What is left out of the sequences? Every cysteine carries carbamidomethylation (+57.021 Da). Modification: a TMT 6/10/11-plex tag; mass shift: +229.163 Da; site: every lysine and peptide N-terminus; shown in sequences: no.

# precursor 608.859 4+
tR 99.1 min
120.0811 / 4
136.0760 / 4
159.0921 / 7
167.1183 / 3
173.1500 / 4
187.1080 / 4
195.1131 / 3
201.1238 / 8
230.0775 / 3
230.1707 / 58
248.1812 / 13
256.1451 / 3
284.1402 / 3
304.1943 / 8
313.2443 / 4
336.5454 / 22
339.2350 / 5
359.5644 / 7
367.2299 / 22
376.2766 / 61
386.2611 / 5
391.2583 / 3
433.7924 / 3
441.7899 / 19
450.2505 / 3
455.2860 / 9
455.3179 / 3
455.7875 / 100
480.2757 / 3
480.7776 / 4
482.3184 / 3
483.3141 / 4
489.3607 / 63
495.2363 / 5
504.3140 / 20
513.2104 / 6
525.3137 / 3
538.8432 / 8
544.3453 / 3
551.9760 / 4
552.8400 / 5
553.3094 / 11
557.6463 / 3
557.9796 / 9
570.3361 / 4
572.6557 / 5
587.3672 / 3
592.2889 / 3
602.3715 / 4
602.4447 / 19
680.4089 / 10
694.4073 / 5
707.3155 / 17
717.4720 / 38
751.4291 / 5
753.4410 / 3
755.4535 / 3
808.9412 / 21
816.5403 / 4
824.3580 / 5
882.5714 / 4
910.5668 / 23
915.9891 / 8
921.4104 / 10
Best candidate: HWKPPPWNDVDILK
Match confidence: 99%
Next best: nothing close
Modifications: only the fixed ones | Backbone bonds with an ion: 12 of 13 | From protein: NADH dehydrogenase [ubiquinone] iron-sulfur protein 2, mitochondrial (Ndufs2, Q91WD5) | Location: 60-73 | Precursor neutral mass: 2431.407 Da | Cleavage: one end was not made by the enzyme | Residues the ladder does not order: P6-W7
Fragment matches:
W immonium: 159.09
int(PP-CO): 167.12
int(PP): 195.11
int(ND): 230.08
intact tag: 230.17
int(PW-CO): 256.15
int(PW): 284.14
b3(3+): 304.19
b4(3+): 336.55
a1: 339.24
b1: 367.23
y1: 376.28
int(KP): 455.32
b3(2+): 455.79
y2: 489.36
int(PPWN): 495.24
b4(2+): 504.31
int(PWND): 513.21
a2: 525.31
int(WK): 544.35
b5(2+): 552.84
b2: 553.31
b10(3+): 572.66
int(PPPWN): 592.29
y3: 602.44
b7(2+): 694.41
int(PPPWND): 707.32
y4: 717.47
b8(2+): 751.43
b9(2+): 808.94
y5: 816.54
a3: 882.57
b3: 910.57
b11(2+): 915.99

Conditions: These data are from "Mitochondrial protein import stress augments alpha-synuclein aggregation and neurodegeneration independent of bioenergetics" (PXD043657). Sample origin: Mus musculus. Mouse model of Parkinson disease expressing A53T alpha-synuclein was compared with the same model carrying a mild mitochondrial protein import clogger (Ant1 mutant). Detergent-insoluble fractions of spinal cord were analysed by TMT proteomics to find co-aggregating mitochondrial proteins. Recorded for this sample: material: spinal cord, Triton X-100 insoluble fraction; extract: 0.5% Triton X-100 insoluble fraction. The sample was digested using trypsin. For these measurements the instrument was Orbitrap Fusion Lumos.